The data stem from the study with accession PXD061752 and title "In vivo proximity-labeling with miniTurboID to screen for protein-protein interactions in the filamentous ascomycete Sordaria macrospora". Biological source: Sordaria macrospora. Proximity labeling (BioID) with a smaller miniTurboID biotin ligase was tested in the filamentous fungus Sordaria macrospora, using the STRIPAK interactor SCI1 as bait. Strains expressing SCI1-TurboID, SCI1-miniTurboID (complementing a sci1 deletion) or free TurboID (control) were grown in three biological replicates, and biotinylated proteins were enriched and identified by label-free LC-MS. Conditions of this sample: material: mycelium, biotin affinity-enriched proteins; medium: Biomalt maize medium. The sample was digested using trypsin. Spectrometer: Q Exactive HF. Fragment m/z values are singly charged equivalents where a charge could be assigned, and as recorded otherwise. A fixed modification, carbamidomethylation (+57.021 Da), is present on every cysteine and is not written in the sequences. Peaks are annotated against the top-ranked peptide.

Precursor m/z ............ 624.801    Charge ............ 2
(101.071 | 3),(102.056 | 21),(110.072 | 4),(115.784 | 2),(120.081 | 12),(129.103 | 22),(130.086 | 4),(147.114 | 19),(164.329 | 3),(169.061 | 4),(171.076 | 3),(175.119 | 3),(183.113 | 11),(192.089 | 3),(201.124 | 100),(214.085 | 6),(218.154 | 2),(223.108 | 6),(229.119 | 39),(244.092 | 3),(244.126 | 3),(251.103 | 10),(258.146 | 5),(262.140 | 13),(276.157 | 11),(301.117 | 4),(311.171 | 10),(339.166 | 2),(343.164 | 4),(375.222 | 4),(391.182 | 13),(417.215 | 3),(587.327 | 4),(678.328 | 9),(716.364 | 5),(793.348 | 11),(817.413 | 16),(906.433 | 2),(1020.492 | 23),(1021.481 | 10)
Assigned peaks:
ion	m/z
y(1)	147.114
y(2)	276.157
y(3)	391.182
y(6)	678.328
y(7)	793.348
y(8)	906.433
y(10)	1020.492
b(2)	229.119
b(4)	343.164
y(1)-H2O	129.103
y(1)-NH3	130.086
a(2)	201.124
a(3)	258.146
internal EGG	244.092
immonium E	102.056
Candidate peptides: {"VEGGLDTSVDEK": "very strong, 99%"}
Theoretical neutral mass: 1247.5881 Da
Share of listed intensity explained: 66%
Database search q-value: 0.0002
Species: Sordaria macrospora
Observed mass: 1247.587 Da